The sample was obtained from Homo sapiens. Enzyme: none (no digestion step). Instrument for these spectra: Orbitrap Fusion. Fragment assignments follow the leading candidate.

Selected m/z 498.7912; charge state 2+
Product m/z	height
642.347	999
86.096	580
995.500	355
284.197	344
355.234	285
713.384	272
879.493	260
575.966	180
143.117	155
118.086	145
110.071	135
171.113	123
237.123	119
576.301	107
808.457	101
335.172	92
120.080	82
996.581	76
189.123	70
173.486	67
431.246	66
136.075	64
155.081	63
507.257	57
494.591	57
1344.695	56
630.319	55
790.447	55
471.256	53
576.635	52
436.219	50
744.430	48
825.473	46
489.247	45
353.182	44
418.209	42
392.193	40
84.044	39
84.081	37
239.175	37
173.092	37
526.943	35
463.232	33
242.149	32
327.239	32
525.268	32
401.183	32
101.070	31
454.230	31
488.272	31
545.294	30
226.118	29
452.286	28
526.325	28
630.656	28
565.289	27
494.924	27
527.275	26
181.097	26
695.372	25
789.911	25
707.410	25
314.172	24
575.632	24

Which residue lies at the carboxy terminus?
Valine (V).

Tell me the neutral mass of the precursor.
The neutral mass is 995.568 Da, from (m/z − 1.00728) × 2.

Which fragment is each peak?
118.086	y1+
189.123	y2+
488.272	y5+
545.294	y6+
642.347	y7+
713.384	y8+
171.113	b2+
284.197	b3+
355.234	b4+
452.286	b5+
707.410	b8+
808.457	b9+
879.493	b10+
695.372	y8-H2O+
790.447	b9-H2O+
143.117	a2+
327.239	a4+
155.081	int(PG)
173.092	int(TA)
226.118	int(APG)
353.182	int(PGPT)
454.230	int(PGPTT)
525.268	int(PGPTTA)
86.096	L/I immonium

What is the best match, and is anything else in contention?
GLIAPGPTTAV
Certainty: 99%

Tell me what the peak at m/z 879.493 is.
The signal at m/z 879.493 is annotated b10+: the first 10 residues (GLIAPGPTTA), charge 1+.

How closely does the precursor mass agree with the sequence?
By calculation the m/z is 498.7898, which means an error of +2.7 ppm.